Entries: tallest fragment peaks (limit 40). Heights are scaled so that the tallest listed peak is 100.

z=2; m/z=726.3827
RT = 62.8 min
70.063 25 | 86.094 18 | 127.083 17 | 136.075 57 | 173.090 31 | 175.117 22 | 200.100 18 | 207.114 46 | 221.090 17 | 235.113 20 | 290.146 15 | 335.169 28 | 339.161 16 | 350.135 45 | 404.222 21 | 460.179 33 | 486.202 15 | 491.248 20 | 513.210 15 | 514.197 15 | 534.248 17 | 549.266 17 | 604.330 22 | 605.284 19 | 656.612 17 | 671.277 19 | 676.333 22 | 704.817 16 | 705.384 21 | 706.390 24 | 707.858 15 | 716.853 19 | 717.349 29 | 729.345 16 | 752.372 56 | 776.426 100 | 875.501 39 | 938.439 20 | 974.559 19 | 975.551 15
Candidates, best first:
1. AAGYDVVATLSQTR | 99%
Modifications: none | Precursor mass error: +6.4 ppm | Explained intensity: 47% | Bond coverage: 9 of 13 | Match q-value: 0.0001 | Protein match: GTPase HflX (hflX, I3R4H4) | Neutral mass: 1450.751 Da | Order not fixed by the main ion series: A1-G3, Y4-D5, Q12-T13
Matched peaks:
70.063 25 (?) | 86.094 18 (immonium L/I) | 127.083 17 (?) | 136.075 57 (immonium Y) | 173.090 31 (int(AT)) | 175.117 22 (y1) | 200.100 18 (b3) | 207.114 46 (?) | 221.090 17 (int(GY)) | 235.113 20 (?) | 290.146 15 (?) | 335.169 28 (?) | 339.161 16 (?) | 350.135 45 (?) | 404.222 21 (y3) | 460.179 33 (b5-H2O) | 486.202 15 (?) | 491.248 20 (y4) | 513.210 15 (?) | 514.197 15 (?) | 534.248 17 (?) | 549.266 17 (?) | 604.330 22 (y5) | 605.284 19 (?) | 656.612 17 (?) | 671.277 19 (?) | 676.333 22 (b7) | 704.817 16 (?) | 705.384 21 (y6) | 706.390 24 (?) | 707.858 15 (?) | 716.853 19 (?) | 717.349 29 (?) | 729.345 16 (b8-H2O) | 752.372 56 (?) | 776.426 100 (y7) | 875.501 39 (y8) | 938.439 20 (?) | 974.559 19 (y9) | 975.551 15 (?)

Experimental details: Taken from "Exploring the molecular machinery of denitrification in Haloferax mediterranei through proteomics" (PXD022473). This sample is of Haloferax mediterranei ATCC 33500 origin. The study characterises the membrane proteome of the haloarchaeon Haloferax mediterranei grown anaerobically with nitrate (denitrifying conditions). Membranes were solubilised with Triton X-100 into micelles, which were enriched for denitrification enzymes by two anion-exchange chromatography steps, and the crude extract and eluates were analysed by LC-MS/MS. Experimental condition: strain: R-4 (ATCC 33500); material: membrane fraction (detergent micelles); genotype: wild type; treatment: anaerobic with 50 mM nitrate (denitrifying); time: 6 days anaerobic incubation; medium: 20% salt water with 0.5% yeast extract; extract: Triton X-100 solubilised membrane proteins; method: reversed-phase peptide LC, positive ESI QTOF, Auto MS/MS. Proteins were digested with trypsin. Tandem mass spectra were obtained by CID.